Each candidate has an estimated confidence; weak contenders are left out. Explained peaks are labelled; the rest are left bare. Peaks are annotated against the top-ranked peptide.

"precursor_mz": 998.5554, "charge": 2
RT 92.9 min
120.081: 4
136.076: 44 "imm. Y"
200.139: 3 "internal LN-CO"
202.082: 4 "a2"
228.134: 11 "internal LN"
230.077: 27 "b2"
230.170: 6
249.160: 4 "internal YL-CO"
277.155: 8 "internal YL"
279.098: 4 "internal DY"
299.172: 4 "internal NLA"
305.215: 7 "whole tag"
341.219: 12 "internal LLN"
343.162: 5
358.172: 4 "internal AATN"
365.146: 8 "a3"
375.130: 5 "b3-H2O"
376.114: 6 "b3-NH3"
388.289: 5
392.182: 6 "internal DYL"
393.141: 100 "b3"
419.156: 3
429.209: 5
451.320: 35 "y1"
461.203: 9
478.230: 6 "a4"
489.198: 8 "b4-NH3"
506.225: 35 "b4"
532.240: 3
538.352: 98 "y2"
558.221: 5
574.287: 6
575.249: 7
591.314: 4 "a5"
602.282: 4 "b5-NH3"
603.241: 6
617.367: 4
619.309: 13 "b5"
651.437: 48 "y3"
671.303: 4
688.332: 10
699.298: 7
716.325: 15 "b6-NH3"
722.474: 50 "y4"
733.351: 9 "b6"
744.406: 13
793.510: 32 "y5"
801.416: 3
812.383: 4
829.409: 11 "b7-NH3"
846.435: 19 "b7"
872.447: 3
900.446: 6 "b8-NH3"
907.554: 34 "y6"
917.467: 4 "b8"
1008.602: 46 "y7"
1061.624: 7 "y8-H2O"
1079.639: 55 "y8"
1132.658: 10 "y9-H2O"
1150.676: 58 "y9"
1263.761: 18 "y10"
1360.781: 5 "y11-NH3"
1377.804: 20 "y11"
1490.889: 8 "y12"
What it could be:
- NDYLLNLAATNAAISK[+304.2071], probability 0.99
Modified residues: a TMTpro tag on K16
Theoretical neutral mass: 1995.0961 Da
Intensity explained: 89%
Bond coverage: 14 of 15
Source protein: SLIT-ROBO Rho GTPase activating protein 3 (Srgap3, A0A8I6GHT9)
Observed mass: 1995.096 Da
Stretches of unproven order: N1-D2

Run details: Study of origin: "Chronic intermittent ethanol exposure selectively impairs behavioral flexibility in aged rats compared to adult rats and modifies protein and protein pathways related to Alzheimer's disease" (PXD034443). The biological source of the sample is Rattus norvegicus. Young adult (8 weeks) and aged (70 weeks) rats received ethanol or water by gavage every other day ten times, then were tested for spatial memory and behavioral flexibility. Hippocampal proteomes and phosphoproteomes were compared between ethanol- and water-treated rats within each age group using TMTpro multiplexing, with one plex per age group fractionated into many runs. Sample details: material: hippocampus; time: young adult (8 weeks old at start); tmt mix: ethanol gavage and water gavage rats; fraction: 3. The protein sample was treated with trypsin for digestion. Instrument: Q Exactive HF.